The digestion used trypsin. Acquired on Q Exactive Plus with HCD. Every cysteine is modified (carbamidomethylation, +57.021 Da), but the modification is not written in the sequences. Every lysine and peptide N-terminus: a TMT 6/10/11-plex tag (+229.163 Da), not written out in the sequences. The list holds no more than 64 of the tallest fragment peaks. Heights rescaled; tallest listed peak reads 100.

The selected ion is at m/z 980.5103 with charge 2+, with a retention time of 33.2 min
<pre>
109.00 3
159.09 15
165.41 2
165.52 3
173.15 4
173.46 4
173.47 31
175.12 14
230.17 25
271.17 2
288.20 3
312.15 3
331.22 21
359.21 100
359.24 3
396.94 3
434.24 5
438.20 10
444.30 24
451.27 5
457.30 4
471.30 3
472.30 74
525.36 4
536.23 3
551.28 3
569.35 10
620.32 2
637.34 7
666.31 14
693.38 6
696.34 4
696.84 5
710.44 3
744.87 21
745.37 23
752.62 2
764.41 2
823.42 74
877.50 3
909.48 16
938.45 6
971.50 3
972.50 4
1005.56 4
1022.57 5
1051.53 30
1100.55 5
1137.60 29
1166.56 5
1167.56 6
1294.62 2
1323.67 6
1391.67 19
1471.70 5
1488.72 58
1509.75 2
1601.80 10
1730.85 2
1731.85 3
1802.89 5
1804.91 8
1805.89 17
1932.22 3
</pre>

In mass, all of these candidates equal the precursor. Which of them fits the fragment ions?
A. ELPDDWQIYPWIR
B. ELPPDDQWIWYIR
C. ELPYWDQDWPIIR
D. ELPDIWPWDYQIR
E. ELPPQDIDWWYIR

Best fit: E

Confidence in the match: confident
Peaks accounted for: {"b1": 359.21, "y5": 823.42, "b2": 472.30, "y11": 1488.72, "y7": 1051.53, "b8": 1137.60, "intact tag": 230.17, "a2": 444.30, "y11++ isotope": 745.37, "a1": 331.22, "y11++": 744.87, "y10": 1391.67, "b6": 909.48, "Imm-W": 159.09, "y1": 175.12, "int PPQDID": 666.31, "b3": 569.35, "y12": 1601.80, "int PPQD": 438.20, "y4": 637.34, "b9": 1323.67, "y8 isotope": 1167.56, "y6": 938.45, "b7": 1022.57, "y3": 451.27, "y10++ isotope": 696.84, "y8": 1166.56, "y11-NH3": 1471.70, "y3-NH3": 434.24, "y10++": 696.34, "int PPQDI": 551.28, "y2": 288.20, "prec-H2O++": 971.50, "int WWY": 536.23, "y2-NH3": 271.17, "y9": 1294.62, "b10": 1509.75, "y4-NH3": 620.32}
Probably co-isolated: NIPGVETCPVDALNLLQLAPGGHLGR [z=3] - b2 457.30, y7 693.38, b5 710.44, y8 764.41, y9 877.50, y10 1005.56, b8 1100.55